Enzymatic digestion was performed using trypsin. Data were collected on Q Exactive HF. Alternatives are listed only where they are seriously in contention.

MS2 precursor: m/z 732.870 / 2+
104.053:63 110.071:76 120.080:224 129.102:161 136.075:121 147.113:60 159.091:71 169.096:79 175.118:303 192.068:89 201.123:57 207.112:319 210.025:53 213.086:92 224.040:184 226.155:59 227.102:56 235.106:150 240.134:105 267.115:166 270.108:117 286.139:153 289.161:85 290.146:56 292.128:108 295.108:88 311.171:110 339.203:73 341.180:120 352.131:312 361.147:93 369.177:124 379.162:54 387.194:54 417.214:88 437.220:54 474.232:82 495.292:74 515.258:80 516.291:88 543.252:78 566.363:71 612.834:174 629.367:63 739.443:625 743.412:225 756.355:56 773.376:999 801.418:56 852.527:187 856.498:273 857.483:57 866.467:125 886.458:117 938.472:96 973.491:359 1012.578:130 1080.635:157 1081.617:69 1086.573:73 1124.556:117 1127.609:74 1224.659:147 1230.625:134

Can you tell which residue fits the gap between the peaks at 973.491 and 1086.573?
Gap of 113.082 observed, consistent with residue mass 113.084 for leucine or isoleucine (L/I).

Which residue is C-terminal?
Arginine, written R.

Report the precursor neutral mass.
It comes to 1463.725 Da, via (m/z − 1.00728) × 2.

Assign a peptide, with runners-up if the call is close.
SFGSLSLPGLSEDR
How sure: secure
Also possible: none close

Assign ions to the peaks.
120.080: Imm-F; 175.118: y1; 207.112: a2; 235.106: b2; 290.146: y2; 292.128: b3; 361.147: b4-18; 379.162: b4; 387.194: y7^2; 474.232: b5-18; 756.355: y7-17; 773.376: y7; 886.458: y8; 973.491: y9; 1086.573: y10; 1230.625: y12
Further peaks fit a co-eluting peptide: AGLPDGVINLVQGGR [z=2] - 289.161: y3; 339.203: b4; 629.367: y6; 743.412: y7; 856.498: y8; 1012.578: y10; 1127.609: y11; 1224.659: y12